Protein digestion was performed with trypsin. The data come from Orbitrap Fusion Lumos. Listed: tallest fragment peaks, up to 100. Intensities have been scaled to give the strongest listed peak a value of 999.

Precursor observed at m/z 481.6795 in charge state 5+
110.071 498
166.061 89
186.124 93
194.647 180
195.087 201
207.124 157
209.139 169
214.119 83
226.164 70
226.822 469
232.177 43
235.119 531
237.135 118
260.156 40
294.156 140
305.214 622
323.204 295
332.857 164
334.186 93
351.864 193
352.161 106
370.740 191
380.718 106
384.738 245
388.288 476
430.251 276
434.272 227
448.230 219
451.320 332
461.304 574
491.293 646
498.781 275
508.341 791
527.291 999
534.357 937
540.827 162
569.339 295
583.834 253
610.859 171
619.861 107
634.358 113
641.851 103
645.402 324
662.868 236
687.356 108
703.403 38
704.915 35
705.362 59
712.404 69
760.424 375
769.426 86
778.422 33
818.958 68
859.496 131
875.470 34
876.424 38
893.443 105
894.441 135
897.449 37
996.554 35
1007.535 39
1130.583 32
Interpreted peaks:
m/z 451.32: y1
m/z 226.16: y1++
m/z 508.34: y2
m/z 645.40: y3
m/z 323.20: y3++
m/z 760.42: y4
m/z 380.72: y4++
m/z 859.50: y5
m/z 430.25: y5++
m/z 996.55: y6
m/z 498.78: y6++
m/z 332.86: y6+++
m/z 527.29: y7++
m/z 351.86: y7+++
m/z 583.83: y8++
m/z 634.36: y9++
m/z 662.87: y10++
m/z 712.40: y11++
m/z 769.43: y12++
m/z 818.96: y13++
m/z 534.36: b2
m/z 384.74: b4++
m/z 434.27: b5++
m/z 491.29: b6++
m/z 540.83: b7++
m/z 569.34: b8++
m/z 619.86: b9++
m/z 704.92: b11++
m/z 703.40: y11-H2O++
m/z 610.86: b9-H2O++
m/z 186.12: VN-CO internal
m/z 195.09: GH internal
m/z 207.12: PH-CO internal
m/z 209.14: HV-CO internal
m/z 214.12: VN internal
m/z 235.12: PH internal
m/z 237.14: HV internal
m/z 294.16: GHV internal
m/z 334.19: PHV internal
m/z 352.16: HVD internal
m/z 448.23: PHVN internal
m/z 110.07: imm H
m/z 305.21: cleaved tag
Best hit: TK(+304.21)PHVNVGTIGHVDHGK(+304.21), very high, 99%
Modifications: a TMTpro tag on K2 and a TMTpro tag on K17 | Molecular formula: C94[13C]14H176N28[15N]4O29 | Calculated monoisotopic mass: 2403.3632 Da | Bonds covered: 14 of 16 | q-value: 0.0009 | Neutral mass: 2403.361 Da | Order not fixed by the main ion series: T1-K2, P3-H4